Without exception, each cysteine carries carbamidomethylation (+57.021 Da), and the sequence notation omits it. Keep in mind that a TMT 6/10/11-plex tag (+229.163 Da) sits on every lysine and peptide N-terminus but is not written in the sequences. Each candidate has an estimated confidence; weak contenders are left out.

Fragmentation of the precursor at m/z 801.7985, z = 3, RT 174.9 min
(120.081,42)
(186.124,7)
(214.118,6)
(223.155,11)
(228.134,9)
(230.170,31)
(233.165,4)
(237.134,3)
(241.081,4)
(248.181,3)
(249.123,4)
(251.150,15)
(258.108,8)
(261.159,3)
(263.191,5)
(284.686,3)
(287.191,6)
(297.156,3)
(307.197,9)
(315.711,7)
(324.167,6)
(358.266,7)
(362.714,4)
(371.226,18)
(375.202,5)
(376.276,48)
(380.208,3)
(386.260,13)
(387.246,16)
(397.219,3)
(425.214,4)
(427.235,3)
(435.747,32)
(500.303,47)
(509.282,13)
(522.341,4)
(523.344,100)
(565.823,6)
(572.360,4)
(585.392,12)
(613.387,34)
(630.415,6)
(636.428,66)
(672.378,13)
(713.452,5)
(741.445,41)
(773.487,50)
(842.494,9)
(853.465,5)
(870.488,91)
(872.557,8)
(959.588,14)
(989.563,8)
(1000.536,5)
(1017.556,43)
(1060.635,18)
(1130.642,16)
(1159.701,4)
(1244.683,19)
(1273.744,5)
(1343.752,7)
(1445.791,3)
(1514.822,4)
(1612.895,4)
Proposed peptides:
1) GVNLQEFLNVTSVHLFK [99%]
Modifications: only the fixed ones
Formula: C106[13C]8H181N25[15N]2O29
Calculated mass: 2402.3728 Da
Error: +0.4 ppm
Bond coverage: 16 of 16
From protein: Coagulation factor XIII A chain (F13A1, P00488)
Position in protein: 39-55
Protein's organism: Homo sapiens
Order not fixed by the main ion series: none
Interpreted peaks: {"y1": 376.276, "y2": 523.344, "y3": 636.428, "y4": 773.487, "y4++": 387.246, "y5": 872.557, "y6": 959.588, "y7": 1060.635, "y8": 1159.701, "y9": 1273.744, "b1": 287.191, "b2": 386.260, "b3": 500.303, "b4": 613.387, "b5": 741.445, "b6": 870.488, "b7": 1017.556, "b8": 1130.642, "b9": 1244.683, "b10": 1343.752, "b6-NH3": 853.465, "b7-NH3": 1000.536, "b13-H2O": 1612.895, "a2": 358.266, "a4": 585.392, "a5": 713.452, "a6": 842.494, "a7": 989.563, "VN-CO internal": 186.124, "VN internal": 214.118, "HL-CO internal": 223.155, "NL internal": 228.134, "FL-CO internal": 233.165, "VH internal": 237.134, "HL internal": 251.150, "QE internal": 258.108, "FL internal": 261.159, "SVH internal": 324.167, "FLN internal": 375.202, "TSVH internal": 425.214, "imm(F)": 120.081, "intact tag": 230.170}

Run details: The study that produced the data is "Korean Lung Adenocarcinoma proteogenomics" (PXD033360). Sample from Homo sapiens. Sample details: material: lung tissue; clinical group: never-smoker lung adenocarcinoma without EGFR or ALK alteration; extract: tryptic peptides, high-pH reversed-phase fraction, global proteome; fraction: 11. The digestion used trypsin. The spectra come from Q Exactive, and fragmentation was by HCD.